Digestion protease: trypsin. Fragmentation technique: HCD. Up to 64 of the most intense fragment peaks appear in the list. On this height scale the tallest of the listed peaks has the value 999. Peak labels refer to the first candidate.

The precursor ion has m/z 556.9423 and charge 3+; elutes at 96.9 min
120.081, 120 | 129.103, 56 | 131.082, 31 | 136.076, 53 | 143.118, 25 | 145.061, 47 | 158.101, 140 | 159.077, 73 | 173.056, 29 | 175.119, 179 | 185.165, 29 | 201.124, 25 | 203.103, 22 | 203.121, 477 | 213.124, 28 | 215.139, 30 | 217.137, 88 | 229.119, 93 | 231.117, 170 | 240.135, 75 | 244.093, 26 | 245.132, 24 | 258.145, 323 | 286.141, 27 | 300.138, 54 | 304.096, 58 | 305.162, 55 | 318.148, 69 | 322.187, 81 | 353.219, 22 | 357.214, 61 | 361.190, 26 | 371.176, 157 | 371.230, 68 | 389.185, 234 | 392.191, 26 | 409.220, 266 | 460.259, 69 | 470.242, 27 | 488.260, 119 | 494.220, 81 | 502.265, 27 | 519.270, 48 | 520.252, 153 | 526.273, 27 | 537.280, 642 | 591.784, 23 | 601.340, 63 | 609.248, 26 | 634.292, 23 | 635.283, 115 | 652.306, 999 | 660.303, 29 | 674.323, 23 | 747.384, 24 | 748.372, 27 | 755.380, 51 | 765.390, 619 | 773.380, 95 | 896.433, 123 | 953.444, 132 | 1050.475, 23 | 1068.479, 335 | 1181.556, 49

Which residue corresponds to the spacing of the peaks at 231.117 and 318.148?
The separation is 87.031, consistent with serine (S) at residue mass 87.032.

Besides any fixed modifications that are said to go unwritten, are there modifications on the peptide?
Yes. On the peptide: deamidation on N7.

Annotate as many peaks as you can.
y1+ 175.12 | y2+ 322.19 | y3+ 409.22 | y4+ 537.28 | y5+ 652.31 | y6+ 765.39 | y7+ 896.43 | y8+ 953.44 | y9+ 1068.48 | y10+ 1181.56 | b2+ 231.12 | b3+ 318.15 | b4+ 389.19 | b5+ 488.26 | b6+ 601.34 | b8+ 773.38 | y2-NH3+ 305.16 | y3-NH3+ 392.19 | y4-H2O+ 519.27 | y4-NH3+ 520.25 | y5-H2O+ 634.29 | y5-NH3+ 635.28 | y6-H2O+ 747.38 | y6-NH3+ 748.37 | y9-H2O+ 1050.48 | b3-H2O+ 300.14 | b4-H2O+ 371.18 | b5-H2O+ 470.24 | b8-H2O+ 755.38 | a2+ 203.12 | a4+ 361.19 | a5+ 460.26 | int. SA-CO 131.08 | int. N[Deamidated]G-CO 145.06 | int. SA 159.08 | int. N[Deamidated]G 173.06 | int. LN[Deamidated]-CO 201.12 | int. ML-CO 217.14 | int. LN[Deamidated] 229.12 | int. VSA-H2O 240.14 | int. DQ 244.09 | int. ML 245.13 | int. VSA 258.15 | int. LN[Deamidated]G 286.14 | int. N[Deamidated]GM 304.10 | int. VSAV 357.21 | int. SAVL 371.23 | imm(F) 120.08

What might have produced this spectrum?
1) MVSAVLN[Deamidated]GMLDQSFR | 0.99

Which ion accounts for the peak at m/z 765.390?
m/z 765.390 is y6+: the last 6 residues (LDQSFR), charge 1+.

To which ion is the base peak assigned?
m/z 652.306 is assigned as y5+, that is, the last 5 residues (DQSFR), charge 1+.

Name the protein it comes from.
DNA-dependent protein kinase catalytic subunit (PRKDC, P78527), residues 1592 to 1606.